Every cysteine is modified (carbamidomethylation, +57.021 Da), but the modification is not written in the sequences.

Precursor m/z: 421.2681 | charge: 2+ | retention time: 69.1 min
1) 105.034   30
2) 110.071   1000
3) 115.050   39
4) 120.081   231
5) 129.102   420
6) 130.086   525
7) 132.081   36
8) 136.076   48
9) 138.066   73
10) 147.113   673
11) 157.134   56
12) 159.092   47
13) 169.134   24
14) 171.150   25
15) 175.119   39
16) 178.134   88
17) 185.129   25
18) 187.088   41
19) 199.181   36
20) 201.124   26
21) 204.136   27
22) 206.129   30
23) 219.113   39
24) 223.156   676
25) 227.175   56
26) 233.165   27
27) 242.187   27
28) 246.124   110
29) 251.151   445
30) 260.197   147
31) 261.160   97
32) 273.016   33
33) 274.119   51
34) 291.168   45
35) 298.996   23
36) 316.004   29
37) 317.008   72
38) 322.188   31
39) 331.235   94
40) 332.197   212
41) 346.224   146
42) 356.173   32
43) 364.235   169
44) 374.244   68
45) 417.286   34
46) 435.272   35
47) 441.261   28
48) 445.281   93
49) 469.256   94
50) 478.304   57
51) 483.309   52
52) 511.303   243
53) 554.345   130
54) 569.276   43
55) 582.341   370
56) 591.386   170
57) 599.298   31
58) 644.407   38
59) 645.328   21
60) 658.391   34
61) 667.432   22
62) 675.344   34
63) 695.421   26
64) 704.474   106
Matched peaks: 147.113 -> y1 | 260.197 -> y2 | 331.235 -> y3 | 478.304 -> y4 | 591.386 -> y5 | 704.474 -> y6 | 251.151 -> b2 | 364.235 -> b3 | 511.303 -> b4 | 582.341 -> b5 | 695.421 -> b6 | 129.102 -> y1-H2O | 130.086 -> y1-NH3 | 242.187 -> y2-H2O | 346.224 -> b3-H2O | 223.156 -> a2 | 483.309 -> a4 | 554.345 -> a5 | 667.432 -> a6 | 157.134 -> internal AI-CO | 185.129 -> internal AI | 199.181 -> internal IL-CO | 219.113 -> internal FA | 227.175 -> internal IL | 233.165 -> internal LF-CO | 261.160 -> internal LF | 332.197 -> internal LFA | 374.244 -> internal ILF | 445.281 -> internal ILFA | 110.071 -> imm. H | 120.081 -> imm. F
Proposed peptide: HILFAIK
Confidence: 0.99
Close rivals: none in contention
Mods: none; Calculated monoisotopic mass: 840.5222 Da; Precursor error: -0.6 ppm; Share of listed intensity explained: 82%; Bonds covered: 6 of 6; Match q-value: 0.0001; Protein: Histone H2A (101738772, A0A8R2C9W1); Location: 78-84; Species: Bombyx mori; Measured neutral mass: 840.522 Da

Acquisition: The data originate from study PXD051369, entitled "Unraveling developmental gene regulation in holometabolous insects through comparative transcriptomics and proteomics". Species: Bombyx mori. Sample conditions: material: whole animal; time: egg, freshly laid (white); stage: egg. Peptides were generated by digestion with trypsin. Instrument: Orbitrap Exploris 480, HCD.